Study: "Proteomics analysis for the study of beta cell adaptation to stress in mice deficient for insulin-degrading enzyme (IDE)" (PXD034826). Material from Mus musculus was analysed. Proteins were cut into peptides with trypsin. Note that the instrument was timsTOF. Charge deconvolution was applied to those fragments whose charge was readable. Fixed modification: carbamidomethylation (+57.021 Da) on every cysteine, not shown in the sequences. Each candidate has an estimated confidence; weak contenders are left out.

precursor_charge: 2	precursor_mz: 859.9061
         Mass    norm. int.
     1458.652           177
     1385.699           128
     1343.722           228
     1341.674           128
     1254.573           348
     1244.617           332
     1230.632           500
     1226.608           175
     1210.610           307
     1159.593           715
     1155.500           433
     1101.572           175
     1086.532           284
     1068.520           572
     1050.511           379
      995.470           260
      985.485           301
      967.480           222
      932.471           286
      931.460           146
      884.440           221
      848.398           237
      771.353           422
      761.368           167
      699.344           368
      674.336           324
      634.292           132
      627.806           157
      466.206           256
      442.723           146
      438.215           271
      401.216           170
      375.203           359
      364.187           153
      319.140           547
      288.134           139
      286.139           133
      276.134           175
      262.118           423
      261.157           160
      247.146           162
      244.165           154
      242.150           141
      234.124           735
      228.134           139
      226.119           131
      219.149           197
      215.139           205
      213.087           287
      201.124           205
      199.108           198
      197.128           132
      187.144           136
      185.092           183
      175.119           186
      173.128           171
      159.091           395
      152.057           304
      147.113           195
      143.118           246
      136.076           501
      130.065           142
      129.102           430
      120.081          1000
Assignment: RDTFNHLTTWLEDA
Confidence: 65%
What each peak is:
  634.29 b5
  771.35 b6
  884.44 b7
  442.72 b7²⁺
  985.49 b8
  1086.53 b9
  1385.70 b11
  967.48 b8-H2O
  1068.52 b9-H2O
  627.81 b10-H2O²⁺
  401.22 internal-TWL
  120.08 imm. F
  159.09 imm. W